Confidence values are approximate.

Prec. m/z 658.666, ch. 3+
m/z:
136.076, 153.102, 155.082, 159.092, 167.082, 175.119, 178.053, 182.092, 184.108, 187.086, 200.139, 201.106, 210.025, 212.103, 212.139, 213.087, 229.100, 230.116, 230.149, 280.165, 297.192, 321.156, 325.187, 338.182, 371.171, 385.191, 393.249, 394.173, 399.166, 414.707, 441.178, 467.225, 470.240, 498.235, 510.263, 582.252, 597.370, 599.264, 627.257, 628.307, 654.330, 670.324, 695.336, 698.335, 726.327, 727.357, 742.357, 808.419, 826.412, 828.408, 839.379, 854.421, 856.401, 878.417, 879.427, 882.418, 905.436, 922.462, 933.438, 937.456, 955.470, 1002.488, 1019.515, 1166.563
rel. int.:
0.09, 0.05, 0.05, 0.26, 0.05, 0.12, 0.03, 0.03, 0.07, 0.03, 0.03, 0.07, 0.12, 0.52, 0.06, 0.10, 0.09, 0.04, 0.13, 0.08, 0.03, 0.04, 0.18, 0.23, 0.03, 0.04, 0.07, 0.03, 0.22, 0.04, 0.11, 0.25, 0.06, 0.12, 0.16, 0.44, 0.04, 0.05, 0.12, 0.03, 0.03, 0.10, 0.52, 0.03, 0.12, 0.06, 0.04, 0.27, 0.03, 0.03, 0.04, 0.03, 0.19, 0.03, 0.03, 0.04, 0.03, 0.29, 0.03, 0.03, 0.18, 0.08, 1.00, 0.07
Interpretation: TKPMPDWVPNIIDEYR
Certainty: 99%
Runners-up: n/a
Calculated monoisotopic mass: 1972.9717 Da
Share of listed intensity explained: 83%
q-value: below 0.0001
Source protein: tRNA/rRNA methyltransferase SpoU type domain-containing protein (LtaPh_3529100, A0A640KZ34)
Protein's organism: Leishmania tarentolae
Neutral mass: 1972.976 Da
Residues whose order the peaks leave open: T1-K2, P3-D6
Fragment matches:
  1019.515 y8
  212.103 internal-PN
  695.336 y5
  582.252 y4
  922.462 y7
  808.419 y6
  159.092 W immonium
  467.225 y3
  338.182 y2
  399.166 internal-PDW
  856.401 b7
  325.187 internal-PNI
  955.470 b8
  510.263 y8++
  230.149 b2
  498.235 internal-PDWV
  726.327 internal-PMPDWV
  175.119 y1
  627.257 internal-PMPDW
  441.178 internal-PMPD
  670.324 b6
  213.087 internal-PD
  136.076 Y immonium
  229.100 internal-PM
  1002.488 y8-NH3
  201.106 internal-PM-CO
  1166.563 b10
  184.108 internal-PN-CO
  212.139 b2-H2O
  321.156 y2-NH3
  839.379 b7-NH3
  937.456 b8-H2O
  828.408 a7
  905.436 y7-NH3

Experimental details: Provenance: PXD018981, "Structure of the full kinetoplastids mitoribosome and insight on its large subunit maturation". Species in the dataset: Leishmania tarentolae and Trypanosoma cruzi cruzi. Cryo-EM study of mitoribosomes purified from the kinetoplastid parasites Leishmania tarentolae and Trypanosoma cruzi. Proteomics of the purified mitoribosome samples identifies their protein composition. The two species are analysed separately, without a treatment comparison. Proteins were proteolysed with trypsin. Fragment spectra were generated by HCD and measured on Q Exactive.